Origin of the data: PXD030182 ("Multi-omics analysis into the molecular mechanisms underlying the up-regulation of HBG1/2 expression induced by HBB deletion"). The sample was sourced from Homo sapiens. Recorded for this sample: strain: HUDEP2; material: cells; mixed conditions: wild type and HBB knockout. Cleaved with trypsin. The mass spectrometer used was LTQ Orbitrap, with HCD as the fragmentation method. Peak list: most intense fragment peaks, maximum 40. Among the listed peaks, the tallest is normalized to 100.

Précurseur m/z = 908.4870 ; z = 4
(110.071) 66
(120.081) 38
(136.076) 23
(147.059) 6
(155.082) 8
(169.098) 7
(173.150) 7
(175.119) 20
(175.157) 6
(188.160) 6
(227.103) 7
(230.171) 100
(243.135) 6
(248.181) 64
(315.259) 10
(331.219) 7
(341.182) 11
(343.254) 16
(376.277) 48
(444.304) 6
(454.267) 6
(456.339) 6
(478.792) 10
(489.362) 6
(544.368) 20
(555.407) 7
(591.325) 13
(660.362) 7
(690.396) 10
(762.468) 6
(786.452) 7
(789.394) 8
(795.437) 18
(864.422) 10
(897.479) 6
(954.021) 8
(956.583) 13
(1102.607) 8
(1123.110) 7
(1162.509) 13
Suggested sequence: unknown